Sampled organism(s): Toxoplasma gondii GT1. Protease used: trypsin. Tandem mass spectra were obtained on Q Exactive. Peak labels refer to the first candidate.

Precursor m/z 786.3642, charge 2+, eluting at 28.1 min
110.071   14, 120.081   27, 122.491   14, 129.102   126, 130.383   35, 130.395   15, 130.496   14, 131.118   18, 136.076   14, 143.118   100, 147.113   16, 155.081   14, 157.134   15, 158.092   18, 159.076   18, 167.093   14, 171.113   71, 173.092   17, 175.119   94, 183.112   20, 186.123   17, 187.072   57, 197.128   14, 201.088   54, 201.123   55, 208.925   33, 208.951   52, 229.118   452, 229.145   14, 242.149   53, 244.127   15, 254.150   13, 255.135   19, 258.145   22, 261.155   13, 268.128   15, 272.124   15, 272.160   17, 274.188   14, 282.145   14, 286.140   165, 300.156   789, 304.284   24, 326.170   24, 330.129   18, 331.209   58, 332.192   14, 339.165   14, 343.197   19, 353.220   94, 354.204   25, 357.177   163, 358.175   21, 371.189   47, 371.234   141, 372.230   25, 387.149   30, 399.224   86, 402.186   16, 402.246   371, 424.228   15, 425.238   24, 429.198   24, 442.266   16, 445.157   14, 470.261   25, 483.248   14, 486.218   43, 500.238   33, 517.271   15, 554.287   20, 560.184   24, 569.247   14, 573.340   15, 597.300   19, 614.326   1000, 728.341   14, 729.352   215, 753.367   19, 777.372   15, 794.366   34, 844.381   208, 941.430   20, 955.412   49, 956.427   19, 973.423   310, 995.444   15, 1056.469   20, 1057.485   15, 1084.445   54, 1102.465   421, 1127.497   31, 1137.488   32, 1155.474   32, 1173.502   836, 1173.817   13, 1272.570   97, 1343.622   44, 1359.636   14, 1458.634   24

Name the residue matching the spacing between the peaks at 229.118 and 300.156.
They sit 71.038 apart, and that matches alanine (A) (residue mass 71.037).

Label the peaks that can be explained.
175.119 y1 +R, 274.188 y2 +V, 331.209 y3 +G, 402.246 y4 +A, 517.271 y5 +D, 614.326 y6 +P, 729.352 y7 +D, 844.381 y8 +D, 973.423 y9 +E, 1102.465 y10 +E, 1173.502 y11 +A, 1272.570 y12 +V, 1458.634 y14 +DA, 229.118 b2 +ID, 300.156 b3 +A, 399.224 b4 +V, 470.261 b5 +A, 728.341 b7 +EE, 158.092 y1-NH3, 597.300 y6-NH3, 955.412 y9-H2O, 1084.445 y10-H2O, 282.145 b3-H2O, 201.123 a2, 272.160 a3, 442.266 a5, 143.118 int. AV-CO, 159.076 int. DA-CO, 171.113 int. AV, 173.092 int. AE-CO, 187.072 int. DA, 201.088 int. AE, 242.149 int. AVA, 286.140 int. DAV, 330.129 int. AEE, 357.177 int. DAVA, 429.198 int. VAEE, 445.157 int. AEED

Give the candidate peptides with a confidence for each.
  IDAVAEEDDPDAGVR, probability 99%

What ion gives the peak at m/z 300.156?
Ion: b3. m/z: 300.156. Corresponds to the first 3 residues (IDA), charge 1+.

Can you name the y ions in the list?
y1, y2, y3, y4, y5, y6, y7, y8, y9, y10, y11, y12 and y14.

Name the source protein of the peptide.
DnaK family protein (TGGT1_226830, S7UXF0), residues 496 to 510.

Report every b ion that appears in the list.
b2, b3, b4, b5 and b7.